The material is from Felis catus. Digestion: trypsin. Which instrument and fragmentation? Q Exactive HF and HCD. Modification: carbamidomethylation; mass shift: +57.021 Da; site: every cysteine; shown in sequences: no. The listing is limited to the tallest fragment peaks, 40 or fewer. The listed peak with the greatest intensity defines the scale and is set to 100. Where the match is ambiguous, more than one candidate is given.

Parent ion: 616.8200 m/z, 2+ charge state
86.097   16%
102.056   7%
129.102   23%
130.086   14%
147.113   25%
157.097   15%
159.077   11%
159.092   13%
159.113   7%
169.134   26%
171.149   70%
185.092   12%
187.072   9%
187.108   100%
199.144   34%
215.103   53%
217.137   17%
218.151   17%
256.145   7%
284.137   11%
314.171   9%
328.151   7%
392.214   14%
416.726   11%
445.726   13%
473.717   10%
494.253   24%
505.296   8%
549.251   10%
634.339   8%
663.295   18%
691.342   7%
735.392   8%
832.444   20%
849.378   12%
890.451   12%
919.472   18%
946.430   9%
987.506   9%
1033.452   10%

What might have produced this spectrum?
DVVSPTEISSAK
Probability: 0.99

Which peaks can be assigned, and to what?
m/z 86.097: imm L/I
m/z 102.056: imm E
m/z 129.102: y1-18
m/z 130.086: y1-17
m/z 147.113: y1
m/z 157.097: internal-SP-28
m/z 159.077: internal-SA
m/z 171.149: internal-VV-28
m/z 185.092: internal-SP
m/z 187.108: a2
m/z 199.144: internal-VV
m/z 215.103: b2
m/z 218.151: y2
m/z 314.171: b3
m/z 328.151: internal-PTE
m/z 392.214: y4
m/z 416.726: y8^2
m/z 505.296: y5
m/z 634.339: y6
m/z 735.392: y7
m/z 832.444: y8
m/z 919.472: y9

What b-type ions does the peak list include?
b2 and b3.